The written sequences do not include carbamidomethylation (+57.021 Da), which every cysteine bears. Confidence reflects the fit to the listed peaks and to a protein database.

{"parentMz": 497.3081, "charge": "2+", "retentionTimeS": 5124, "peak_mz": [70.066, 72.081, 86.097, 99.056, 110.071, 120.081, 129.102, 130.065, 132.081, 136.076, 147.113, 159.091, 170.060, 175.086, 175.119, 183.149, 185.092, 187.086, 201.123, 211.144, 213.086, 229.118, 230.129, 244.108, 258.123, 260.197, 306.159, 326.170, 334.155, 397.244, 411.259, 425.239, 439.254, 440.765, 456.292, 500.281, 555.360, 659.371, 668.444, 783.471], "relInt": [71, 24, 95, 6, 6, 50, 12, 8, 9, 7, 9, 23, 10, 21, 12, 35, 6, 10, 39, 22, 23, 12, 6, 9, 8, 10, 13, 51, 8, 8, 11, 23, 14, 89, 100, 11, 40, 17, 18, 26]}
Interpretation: LPDIVPLAR (prob. 99%)
Chemical formula: C46H80N12O12
Bond coverage: 6 of 8
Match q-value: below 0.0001
Measured neutral mass: 992.602 Da
Marked peaks: 70.066 is immonium P; 72.081 is immonium V; 86.097 is immonium L/I; 175.119 is y1; 183.149 is a2; 185.092 is int. PD-CO; 201.123 is int. DI-CO; 211.144 is b2; 213.086 is int. PD; 229.118 is int. DI; 326.170 is b3; 411.259 is a4; 425.239 is int. PDIV; 439.254 is b4; 440.765 is y8++; 456.292 is y4; 555.360 is y5; 668.444 is y6; 783.471 is y7

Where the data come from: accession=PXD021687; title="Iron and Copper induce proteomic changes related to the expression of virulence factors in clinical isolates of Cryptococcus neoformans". The biological source of the sample is Cryptococcus neoformans VNI. Digested with trypsin. Tandem mass spectra were obtained on Q Exactive HF.